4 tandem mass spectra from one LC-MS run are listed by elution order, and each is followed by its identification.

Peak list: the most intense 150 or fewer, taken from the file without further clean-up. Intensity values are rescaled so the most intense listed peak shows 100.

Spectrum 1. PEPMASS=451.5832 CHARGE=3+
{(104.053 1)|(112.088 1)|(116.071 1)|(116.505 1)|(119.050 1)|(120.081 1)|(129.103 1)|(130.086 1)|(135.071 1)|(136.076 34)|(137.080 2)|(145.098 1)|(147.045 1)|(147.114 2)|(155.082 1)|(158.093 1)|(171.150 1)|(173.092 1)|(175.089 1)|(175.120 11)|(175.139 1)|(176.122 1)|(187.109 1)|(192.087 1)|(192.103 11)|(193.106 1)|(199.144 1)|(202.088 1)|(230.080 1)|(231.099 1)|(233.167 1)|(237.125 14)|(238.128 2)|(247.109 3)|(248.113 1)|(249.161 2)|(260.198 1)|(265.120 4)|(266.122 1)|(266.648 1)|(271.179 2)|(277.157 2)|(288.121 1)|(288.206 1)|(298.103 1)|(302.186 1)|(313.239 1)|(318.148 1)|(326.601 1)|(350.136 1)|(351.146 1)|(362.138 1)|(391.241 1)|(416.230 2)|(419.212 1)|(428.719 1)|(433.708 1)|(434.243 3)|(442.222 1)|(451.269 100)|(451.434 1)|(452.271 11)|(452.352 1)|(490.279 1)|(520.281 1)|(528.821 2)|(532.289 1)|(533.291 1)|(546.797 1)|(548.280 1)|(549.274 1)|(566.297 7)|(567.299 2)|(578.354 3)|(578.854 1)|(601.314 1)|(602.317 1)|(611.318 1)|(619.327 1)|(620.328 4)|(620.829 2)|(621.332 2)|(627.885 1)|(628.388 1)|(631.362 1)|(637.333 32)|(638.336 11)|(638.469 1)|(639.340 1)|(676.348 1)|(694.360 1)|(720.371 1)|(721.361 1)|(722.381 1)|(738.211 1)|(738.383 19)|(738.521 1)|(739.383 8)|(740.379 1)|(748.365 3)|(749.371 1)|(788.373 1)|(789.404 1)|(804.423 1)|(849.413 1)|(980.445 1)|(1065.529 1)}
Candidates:
1. IFRDVTTEMIK - highly likely, 90%
Annotated peaks:
| m/z | ion |
|---|---|
| 620.328 | y10^2 |
| 620.829 | y10^2 M+1 |
| 621.332 | y10^2 M+2 |
| 147.114 | y1 |
| 631.362 | b5 |
| 532.289 | b4 |
| 129.103 | y1-H2O |
| 260.198 | y2 |
| 120.081 | imm F |
| 520.281 | y4 |
| 722.381 | y6 |
| 104.053 | imm M |
| 130.086 | y1-NH3 |
| 112.088 | imm R-NH3 |
| 391.241 | y3 |
| 266.648 | b4^2 |
| 804.423 | y7-NH3 |
| 611.318 | y10-H2O^2 |
| 546.797 | y9^2 |
| 533.291 | b4 M+1 |
| 233.167 | a2 |

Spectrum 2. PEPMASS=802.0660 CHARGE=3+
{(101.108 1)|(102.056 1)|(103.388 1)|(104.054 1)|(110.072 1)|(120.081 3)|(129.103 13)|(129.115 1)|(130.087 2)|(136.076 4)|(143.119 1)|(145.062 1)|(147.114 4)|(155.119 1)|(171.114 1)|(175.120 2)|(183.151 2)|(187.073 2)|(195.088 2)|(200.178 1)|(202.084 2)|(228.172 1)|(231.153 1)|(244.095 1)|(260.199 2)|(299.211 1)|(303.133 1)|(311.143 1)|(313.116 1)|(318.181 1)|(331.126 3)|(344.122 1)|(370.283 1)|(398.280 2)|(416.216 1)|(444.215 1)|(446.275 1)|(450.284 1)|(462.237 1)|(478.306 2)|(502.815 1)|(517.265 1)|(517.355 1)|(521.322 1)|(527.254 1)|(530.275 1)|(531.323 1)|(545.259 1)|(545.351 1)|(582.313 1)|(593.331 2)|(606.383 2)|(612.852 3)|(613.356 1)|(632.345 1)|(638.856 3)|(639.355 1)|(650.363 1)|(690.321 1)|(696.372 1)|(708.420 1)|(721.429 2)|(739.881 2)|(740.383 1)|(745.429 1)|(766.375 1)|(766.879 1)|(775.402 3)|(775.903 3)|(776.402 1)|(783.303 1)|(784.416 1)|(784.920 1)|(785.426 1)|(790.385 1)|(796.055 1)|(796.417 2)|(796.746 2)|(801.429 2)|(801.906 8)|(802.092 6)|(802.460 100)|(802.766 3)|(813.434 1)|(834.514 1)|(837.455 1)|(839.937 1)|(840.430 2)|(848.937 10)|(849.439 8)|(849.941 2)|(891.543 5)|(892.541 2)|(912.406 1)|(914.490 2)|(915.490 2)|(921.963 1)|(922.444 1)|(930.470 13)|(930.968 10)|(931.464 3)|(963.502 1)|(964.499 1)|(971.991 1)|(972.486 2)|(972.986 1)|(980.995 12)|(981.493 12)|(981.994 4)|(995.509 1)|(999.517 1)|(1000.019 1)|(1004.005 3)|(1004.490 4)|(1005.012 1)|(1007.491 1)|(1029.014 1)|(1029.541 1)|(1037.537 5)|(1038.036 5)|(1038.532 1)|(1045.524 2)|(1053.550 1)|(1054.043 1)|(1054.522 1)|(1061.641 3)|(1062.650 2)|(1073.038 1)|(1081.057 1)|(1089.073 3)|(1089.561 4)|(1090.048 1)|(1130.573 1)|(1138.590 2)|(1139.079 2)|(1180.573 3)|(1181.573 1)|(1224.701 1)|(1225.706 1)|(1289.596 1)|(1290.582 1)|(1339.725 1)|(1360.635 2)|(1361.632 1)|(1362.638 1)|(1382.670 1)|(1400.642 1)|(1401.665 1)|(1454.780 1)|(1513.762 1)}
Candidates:
1. SGGELTYFASDIAYHADKFRR - almost certain, 99%
Annotated peaks:
| m/z | ion |
|---|---|
| 930.470 | y15^2 |
| 980.995 | y16^2 |
| 981.493 | y16^2 M+1 |
| 930.968 | y15^2 M+1 |
| 848.937 | y14^2 |
| 849.439 | y14^2 M+1 |
| 1037.537 | y17^2 |
| 1038.036 | y17^2 M+1 |
| 981.994 | y16^2 M+2 |
| 136.076 | imm Y |
| 775.402 | y13^2 |
| 331.126 | b4 |
| 120.081 | imm F |
| 931.464 | y15^2 M+2 |
| 775.903 | y13^2 M+1 |
| 638.856 | y10^2 |
| 606.383 | y4 |
| 175.120 | y1 |
| 202.084 | b3 |
| 187.073 | internal GE |
| 849.941 | y14^2 M+2 |
| 840.430 | y14-NH3^2 |
| 739.881 | y12^2 |
| 972.486 | y16-NH3^2 |
| 639.355 | y10^2 M+1 |
| 1038.532 | y17^2 M+2 |
| 921.963 | y15-NH3^2 |
| 303.133 | a4 |
| 101.108 | imm K |
| 527.254 | b6-H2O |
| 1130.573 | y19^2 |
| 102.056 | imm E |
| 971.991 | y16-H2O^2 |
| 416.216 | a5 |
| 244.095 | internal GGE |
| 145.062 | b2 |
| 839.937 | y14-H2O^2 |
| 313.116 | b4-H2O |
| 1029.014 | y17-NH3^2 |
| 582.313 | y9^2 |
| 740.383 | y12^2 M+1 |
| 776.402 | y13^2 M+2 |
| 462.237 | internal ADKF |
| 444.215 | b5 |
| 129.115 | imm R |
| 110.072 | imm H |
| 545.259 | b6 |
| 690.321 | b7-H2O |
| 796.055 | parent-H2O^3 |
| 311.143 | internal YF |
| 972.986 | y16-NH3^2 M+1 |
| 517.265 | a6 |
| 696.372 | y11^2 |
Likely also present: KVAVFYENNDYGIGLKDAFIK (3+, m/z 802.10): y1 147.114, b2 228.172, y2 260.199, b3 299.211, b4 398.280, y4 478.306, b5 545.351, y5 593.331, y6 721.429, y7 834.514, b7 837.455, y10 1061.641, b10 1180.573, y11 1224.701

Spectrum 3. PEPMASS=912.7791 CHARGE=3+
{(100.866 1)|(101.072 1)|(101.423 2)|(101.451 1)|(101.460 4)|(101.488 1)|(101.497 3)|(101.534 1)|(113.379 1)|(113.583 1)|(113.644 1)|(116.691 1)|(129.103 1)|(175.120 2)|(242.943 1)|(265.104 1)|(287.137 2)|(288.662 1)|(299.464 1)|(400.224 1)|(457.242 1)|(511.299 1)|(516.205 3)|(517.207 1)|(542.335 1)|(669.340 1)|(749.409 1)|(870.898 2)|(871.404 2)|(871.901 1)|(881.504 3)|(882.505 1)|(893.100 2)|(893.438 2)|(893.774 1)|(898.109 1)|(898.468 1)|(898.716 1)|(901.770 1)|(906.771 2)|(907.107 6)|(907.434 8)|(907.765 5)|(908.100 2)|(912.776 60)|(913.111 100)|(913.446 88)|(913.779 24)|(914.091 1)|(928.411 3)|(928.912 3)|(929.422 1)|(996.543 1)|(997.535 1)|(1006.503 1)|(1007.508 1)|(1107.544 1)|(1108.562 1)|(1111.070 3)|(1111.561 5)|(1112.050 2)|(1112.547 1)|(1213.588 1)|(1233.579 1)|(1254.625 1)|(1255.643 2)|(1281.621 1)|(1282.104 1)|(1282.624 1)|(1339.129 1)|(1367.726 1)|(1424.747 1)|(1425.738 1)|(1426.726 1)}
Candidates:
1. RDEDGYFWIMGRVDDVINVSGHR - highly likely, 90%
Annotated peaks:
| m/z | ion |
|---|---|
| 913.111 | parent^3 M+1 |
| 913.446 | parent^3 M+2 |
| 912.776 | parent^3 |
| 913.779 | parent^3 M+3 |
| 907.434 | parent-NH3^3 M+1 |
| 907.107 | parent-NH3^3 |
| 907.765 | parent-NH3^3 M+2 |
| 1111.561 | y10 |
| 516.205 | b4 |
| 928.912 | b15^2 M+1 |
| 928.411 | b15^2 |
| 1111.070 | y19^2 |
| 881.504 | y8 |
| 870.898 | b14^2 |
| 175.120 | y1 |
| 871.404 | b14^2 M+1 |
| 908.100 | parent-NH3^3 M+3 |
| 906.771 | parent-H2O^3 |
| 871.901 | b14^2 M+2 |
| 929.422 | b15^2 M+2 |
| 996.543 | y9 |
| 1282.104 | y22-NH3^2 |
| 882.505 | y8 M+1 |
| 1281.621 | b22^2 |
| 669.340 | y6 |
| 517.207 | b4 M+1 |

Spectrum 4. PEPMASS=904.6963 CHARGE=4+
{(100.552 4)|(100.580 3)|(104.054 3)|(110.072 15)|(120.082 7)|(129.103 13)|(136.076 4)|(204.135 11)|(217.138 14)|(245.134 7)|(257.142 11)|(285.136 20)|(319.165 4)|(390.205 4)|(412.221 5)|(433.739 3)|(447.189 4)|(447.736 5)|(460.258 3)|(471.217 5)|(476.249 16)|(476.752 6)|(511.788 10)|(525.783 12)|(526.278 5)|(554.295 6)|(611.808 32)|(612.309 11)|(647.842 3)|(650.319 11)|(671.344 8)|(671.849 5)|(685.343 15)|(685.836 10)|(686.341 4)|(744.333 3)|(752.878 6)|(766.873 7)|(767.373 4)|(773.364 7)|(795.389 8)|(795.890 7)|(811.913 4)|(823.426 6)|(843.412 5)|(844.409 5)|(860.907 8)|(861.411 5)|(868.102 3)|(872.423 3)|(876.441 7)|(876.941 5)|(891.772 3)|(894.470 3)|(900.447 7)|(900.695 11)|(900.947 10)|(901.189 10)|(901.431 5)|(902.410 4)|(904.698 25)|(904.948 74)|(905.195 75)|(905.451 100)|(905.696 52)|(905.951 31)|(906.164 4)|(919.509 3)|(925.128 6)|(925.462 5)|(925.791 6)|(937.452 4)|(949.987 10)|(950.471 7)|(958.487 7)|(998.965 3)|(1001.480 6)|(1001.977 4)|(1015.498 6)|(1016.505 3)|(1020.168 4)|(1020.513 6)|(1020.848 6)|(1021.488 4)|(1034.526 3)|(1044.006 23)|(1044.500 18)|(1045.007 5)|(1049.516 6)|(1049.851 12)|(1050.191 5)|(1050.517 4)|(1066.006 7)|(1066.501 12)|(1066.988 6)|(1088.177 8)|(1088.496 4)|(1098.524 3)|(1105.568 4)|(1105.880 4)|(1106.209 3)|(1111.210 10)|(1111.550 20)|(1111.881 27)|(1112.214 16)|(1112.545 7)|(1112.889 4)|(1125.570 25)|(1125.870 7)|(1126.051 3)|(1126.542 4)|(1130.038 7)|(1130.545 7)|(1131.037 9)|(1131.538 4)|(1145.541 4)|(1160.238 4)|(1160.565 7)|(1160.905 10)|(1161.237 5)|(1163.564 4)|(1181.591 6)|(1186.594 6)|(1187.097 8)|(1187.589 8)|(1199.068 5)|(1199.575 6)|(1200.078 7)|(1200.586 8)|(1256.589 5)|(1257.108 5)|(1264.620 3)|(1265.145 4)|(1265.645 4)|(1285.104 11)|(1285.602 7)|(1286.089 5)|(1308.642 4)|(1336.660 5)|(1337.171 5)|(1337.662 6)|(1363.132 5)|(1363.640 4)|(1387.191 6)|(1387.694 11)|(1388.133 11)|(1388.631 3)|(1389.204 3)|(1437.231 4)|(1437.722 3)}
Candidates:
1. HFWSWVTGSGVLKEEMLERDAAALESYYANR - almost certain, 99%
Annotated peaks:
| m/z | ion |
|---|---|
| 905.451 | parent^4 M+3 |
| 905.195 | parent^4 M+2 |
| 904.948 | parent^4 M+1 |
| 1111.881 | y29^3 M+2 |
| 904.698 | parent^4 |
| 1111.550 | y29^3 M+1 |
| 285.136 | b2 |
| 1112.214 | y29^3 M+3 |
| 110.072 | imm H |
| 1066.501 | y18^2 M+1 |
| 257.142 | a2 |
| 900.695 | parent-NH3^4 M+1 |
| 1387.694 | y25^2 M+1 |
| 1160.905 | y30^3 M+2 |
| 1111.210 | y29^3 |
| 900.947 | parent-NH3^4 M+2 |
| 1131.037 | y19^2 M+2 |
| 1187.097 | y20^2 M+1 |
| 1187.589 | y20^2 M+2 |
| 900.447 | parent-NH3^4 |
| 1130.038 | y19^2 |
| 1130.545 | y19^2 M+1 |
| 1160.565 | y30^3 M+1 |
| 1066.006 | y18^2 |
| 773.364 | y6 |
| 120.082 | imm F |
| 1186.594 | y20^2 |
| 925.128 | y25^3 |
| 1387.191 | y25^2 |
| 1015.498 | y8 |
| 1337.662 | y24^2 M+2 |
| 1001.480 | b8 |
| 925.791 | y25^3 M+2 |
| 1256.589 | b22-H2O^2 |
| 1337.171 | y24^2 M+1 |
| 1336.660 | y24^2 |
| 925.462 | y25^3 M+1 |
| 1161.237 | y30^3 M+3 |
| 1257.108 | b22-NH3^2 |
| 843.412 | y22^3 |
| 471.217 | b3 |
| 1131.538 | y19^2 M+3 |
| 902.410 | y7 |
| 1088.496 | b9 |
| 1145.541 | b10 |
| 1160.238 | y30^3 |
| 1020.168 | y27^3 |
| 136.076 | imm Y |
| 1016.505 | y8 M+1 |
| 744.333 | b5 |
| 872.423 | b15^2 |
| 1264.620 | y22^2 |
| 104.054 | imm M |
Likely also present: MIIGRDHAGVGDFYGMFEAQEIFDRIPYADGK (4+, m/z 905.44): y2 204.135, b2 245.134, y3 319.165, y6 650.319, b7 823.426, b8 894.470, y8 919.509

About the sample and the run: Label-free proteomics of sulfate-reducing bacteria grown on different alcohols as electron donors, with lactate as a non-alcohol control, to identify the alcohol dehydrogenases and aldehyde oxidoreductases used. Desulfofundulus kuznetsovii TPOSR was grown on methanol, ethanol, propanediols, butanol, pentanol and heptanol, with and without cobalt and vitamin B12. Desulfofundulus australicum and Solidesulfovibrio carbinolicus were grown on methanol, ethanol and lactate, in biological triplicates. Conditions of this sample: material: cells; genotype: wild type; treatment: electron donor: ethanol; dose: 20 mM; medium: sulfate basal medium with cobalt and vitamin B12; time: mid-exponential phase. Protein digestion was performed with trypsin. Note that the data were acquired on Orbitrap Exploris 480 with HCD fragmentation.